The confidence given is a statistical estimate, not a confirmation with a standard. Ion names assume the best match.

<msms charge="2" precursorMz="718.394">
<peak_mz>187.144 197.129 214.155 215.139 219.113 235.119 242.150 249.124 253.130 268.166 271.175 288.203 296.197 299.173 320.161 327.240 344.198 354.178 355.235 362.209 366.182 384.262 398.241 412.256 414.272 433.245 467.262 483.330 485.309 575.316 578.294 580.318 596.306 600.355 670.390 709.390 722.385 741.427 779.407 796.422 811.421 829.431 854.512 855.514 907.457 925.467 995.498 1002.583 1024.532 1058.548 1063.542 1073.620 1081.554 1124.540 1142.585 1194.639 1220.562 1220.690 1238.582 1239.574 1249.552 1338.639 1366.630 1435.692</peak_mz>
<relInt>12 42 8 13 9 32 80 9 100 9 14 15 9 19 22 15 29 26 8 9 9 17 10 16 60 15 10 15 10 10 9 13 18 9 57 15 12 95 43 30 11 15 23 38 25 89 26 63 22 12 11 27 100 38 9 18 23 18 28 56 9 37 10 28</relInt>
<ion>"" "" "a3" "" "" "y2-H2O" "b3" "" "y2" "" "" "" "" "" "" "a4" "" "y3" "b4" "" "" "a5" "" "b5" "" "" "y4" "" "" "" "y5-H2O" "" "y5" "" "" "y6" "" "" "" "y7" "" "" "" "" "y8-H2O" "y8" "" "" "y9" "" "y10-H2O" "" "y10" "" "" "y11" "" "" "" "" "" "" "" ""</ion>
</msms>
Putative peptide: AGLLGVESIELTPH (99%)
Modifications: none
Molecular formula: C64H106N16O21
Bonds covered: 10 of 13
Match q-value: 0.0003
From protein: Multifunctional protein URA2 (URA2, P07259)
Position in protein: 2109-2122
Organism: Saccharomyces cerevisiae
Observed mass: 1434.773 Da
Specificity: one end was not made by the enzyme
Order not fixed by the main ion series: A1-L3, P13-H14

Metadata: This one is from Saccharomyces cerevisiae. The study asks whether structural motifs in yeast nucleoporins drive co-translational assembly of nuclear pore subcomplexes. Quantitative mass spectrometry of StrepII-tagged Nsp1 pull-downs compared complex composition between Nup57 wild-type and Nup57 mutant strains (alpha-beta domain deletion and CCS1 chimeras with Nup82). Recorded for this sample: material: affinity pull-down eluate. The enzyme used for digestion was trypsin. Acquired on Orbitrap Fusion Lumos. These are deconvoluted peaks, so an ion of higher charge, the precursor included, can appear at its 1+ m/z.